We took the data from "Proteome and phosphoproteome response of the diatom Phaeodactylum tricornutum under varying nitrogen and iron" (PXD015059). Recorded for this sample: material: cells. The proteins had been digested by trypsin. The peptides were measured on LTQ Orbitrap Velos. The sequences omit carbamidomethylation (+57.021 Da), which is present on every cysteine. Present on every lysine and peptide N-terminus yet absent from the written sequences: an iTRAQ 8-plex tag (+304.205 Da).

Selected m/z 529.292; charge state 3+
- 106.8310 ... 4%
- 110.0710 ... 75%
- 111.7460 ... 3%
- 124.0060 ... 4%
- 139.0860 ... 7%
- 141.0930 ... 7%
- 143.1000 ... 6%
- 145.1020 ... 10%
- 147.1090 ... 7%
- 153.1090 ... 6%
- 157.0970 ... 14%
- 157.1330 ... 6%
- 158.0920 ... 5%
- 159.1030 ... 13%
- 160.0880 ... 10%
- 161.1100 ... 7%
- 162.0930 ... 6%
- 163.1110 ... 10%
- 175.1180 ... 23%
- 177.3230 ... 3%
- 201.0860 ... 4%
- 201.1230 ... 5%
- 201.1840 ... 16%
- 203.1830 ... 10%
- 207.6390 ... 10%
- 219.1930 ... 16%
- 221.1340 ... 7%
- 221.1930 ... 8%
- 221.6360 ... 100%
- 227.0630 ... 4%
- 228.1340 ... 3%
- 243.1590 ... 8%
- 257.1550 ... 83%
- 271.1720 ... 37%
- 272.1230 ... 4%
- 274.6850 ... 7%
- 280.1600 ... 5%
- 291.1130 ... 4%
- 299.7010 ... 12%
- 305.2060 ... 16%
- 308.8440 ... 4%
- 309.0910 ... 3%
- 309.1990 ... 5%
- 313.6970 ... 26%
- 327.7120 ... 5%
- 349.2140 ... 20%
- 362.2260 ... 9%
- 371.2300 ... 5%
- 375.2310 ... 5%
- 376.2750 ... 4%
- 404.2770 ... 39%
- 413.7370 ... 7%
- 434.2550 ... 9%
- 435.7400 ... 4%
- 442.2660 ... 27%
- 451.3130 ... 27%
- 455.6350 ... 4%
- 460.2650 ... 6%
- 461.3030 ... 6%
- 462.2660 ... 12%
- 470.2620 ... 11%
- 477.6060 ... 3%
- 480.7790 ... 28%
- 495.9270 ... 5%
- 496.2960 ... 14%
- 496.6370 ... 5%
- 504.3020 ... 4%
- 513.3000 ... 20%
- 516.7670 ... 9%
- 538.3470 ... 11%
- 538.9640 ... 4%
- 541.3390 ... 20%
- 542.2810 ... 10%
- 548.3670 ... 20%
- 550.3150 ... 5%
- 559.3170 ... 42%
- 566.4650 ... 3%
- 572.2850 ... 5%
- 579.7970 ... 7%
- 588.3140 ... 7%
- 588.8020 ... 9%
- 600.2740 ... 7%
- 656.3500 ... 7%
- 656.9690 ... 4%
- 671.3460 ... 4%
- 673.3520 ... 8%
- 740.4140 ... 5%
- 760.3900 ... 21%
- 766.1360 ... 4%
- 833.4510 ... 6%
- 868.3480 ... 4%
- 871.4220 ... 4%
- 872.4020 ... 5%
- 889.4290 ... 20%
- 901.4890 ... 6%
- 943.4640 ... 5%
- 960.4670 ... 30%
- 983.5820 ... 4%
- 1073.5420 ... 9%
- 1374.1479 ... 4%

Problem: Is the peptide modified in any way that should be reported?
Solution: Yes: deamidation on Q5.

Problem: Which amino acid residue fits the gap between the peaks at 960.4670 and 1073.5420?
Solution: Subtraction gives 113.0750, which matches the residue mass of leucine or isoleucine (L/I) (113.0841).

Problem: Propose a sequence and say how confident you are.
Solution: HALAQ[Deamidated]SNPSSLR - almost certain

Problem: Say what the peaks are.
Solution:
- 110.07: imm(H)
- 158.09: y1-NH3
- 175.12: y1
- 201.09: internal AQ[Deamidated]
- 201.12: internal SL
- 221.64: b1²⁺
- 257.16: b2²⁺
- 271.17: y2-NH3
- 272.12: internal PSS
- 280.16: y5²⁺
- 313.70: b3²⁺
- 349.21: b4²⁺
- 375.23: y3
- 413.74: b5²⁺
- 442.27: b1
- 462.27: y4
- 513.30: b2
- 542.28: y5-NH3
- 559.32: y5
- 673.35: y6
- 760.39: y7
- 871.42: y8-H2O
- 872.40: y8-NH3
- 889.43: y8
- 960.47: y9
- 1073.54: y10

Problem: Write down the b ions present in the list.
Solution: b1, b2, b3, b4 and b5.

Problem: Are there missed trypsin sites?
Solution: No.

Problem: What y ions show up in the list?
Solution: y1, y3, y4, y5, y6, y7, y8, y9 and y10.

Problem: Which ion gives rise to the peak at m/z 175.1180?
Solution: You are looking at y1 at m/z 175.1180, which corresponds to the last residue (R), charge 1+.